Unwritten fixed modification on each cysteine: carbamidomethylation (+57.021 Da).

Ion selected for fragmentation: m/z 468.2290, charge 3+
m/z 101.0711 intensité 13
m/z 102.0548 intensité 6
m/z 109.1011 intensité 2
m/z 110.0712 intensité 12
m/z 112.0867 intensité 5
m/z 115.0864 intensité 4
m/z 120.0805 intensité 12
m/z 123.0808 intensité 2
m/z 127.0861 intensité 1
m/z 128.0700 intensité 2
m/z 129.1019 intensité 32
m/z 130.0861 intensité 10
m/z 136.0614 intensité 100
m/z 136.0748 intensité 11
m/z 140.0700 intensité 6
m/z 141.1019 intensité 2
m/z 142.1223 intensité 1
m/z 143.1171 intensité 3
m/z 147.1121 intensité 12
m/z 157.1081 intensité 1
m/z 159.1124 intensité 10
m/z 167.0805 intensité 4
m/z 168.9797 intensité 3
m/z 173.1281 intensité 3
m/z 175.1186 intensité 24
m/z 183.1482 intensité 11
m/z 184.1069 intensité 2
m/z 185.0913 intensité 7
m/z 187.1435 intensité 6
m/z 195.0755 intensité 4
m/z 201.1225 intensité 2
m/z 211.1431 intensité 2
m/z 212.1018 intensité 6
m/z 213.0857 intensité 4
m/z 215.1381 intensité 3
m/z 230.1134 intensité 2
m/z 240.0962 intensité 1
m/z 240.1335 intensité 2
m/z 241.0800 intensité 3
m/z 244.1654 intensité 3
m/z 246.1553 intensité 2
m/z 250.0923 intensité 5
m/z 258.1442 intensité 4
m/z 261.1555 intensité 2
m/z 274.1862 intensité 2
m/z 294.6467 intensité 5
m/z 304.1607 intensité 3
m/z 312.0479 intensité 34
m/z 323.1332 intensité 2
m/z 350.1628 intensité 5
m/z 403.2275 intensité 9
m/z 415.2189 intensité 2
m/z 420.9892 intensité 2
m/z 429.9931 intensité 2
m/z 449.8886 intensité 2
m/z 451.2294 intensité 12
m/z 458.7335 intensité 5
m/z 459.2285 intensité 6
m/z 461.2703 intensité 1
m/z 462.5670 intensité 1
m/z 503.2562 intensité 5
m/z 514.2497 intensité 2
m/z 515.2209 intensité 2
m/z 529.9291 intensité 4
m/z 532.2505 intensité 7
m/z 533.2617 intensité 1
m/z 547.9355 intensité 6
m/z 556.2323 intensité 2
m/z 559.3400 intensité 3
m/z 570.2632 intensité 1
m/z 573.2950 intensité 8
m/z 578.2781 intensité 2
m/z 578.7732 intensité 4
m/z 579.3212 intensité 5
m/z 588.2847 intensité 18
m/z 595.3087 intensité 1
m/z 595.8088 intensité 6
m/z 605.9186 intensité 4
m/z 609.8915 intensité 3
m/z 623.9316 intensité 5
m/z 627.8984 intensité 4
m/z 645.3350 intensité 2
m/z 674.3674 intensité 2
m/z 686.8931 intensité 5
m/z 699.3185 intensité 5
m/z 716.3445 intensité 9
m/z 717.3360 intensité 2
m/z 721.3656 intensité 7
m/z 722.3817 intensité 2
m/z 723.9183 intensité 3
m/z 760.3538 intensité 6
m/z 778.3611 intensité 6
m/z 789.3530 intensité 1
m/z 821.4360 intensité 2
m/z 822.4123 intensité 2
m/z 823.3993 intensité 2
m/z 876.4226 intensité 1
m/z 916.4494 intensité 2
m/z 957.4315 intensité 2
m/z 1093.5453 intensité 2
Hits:
1. QTQESIQHFER, probability 99%
Formula: C59H91N19O21
Precursor mass error: +1.1 ppm
Backbone bonds with an ion: 8 of 10
Species: Macaca mulatta
Order not fixed by the main ion series: Q1-T2, Q3-E4
Peaks accounted for:
101.07,a1
102.05,imm E
110.07,imm H
112.09,imm R-NH3
120.08,imm F
157.11,y1-H2O
175.12,y1
212.10,b2-H2O
213.09,b2-NH3
230.11,b2
294.65,y4^2
304.16,y2
350.16,y5-NH3^2
415.22,y6^2
451.23,y3
458.73,y7^2
514.25,y8-H2O^2
556.23,b5-H2O
578.28,y9-H2O^2
578.77,y9-NH3^2
588.28,y4
699.32,y5-NH3
716.34,y5
916.45,y7

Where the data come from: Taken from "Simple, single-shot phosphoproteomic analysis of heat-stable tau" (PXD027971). The study covers Macaca mulatta and Rattus norvegicus. Sample conditions: material: dorsolateral prefrontal cortex; time: 15.5 years of age; age group: young; extract: heat-stable fraction, total lysate (unenriched). Digestion enzyme: trypsin. The measurements were made on Q Exactive.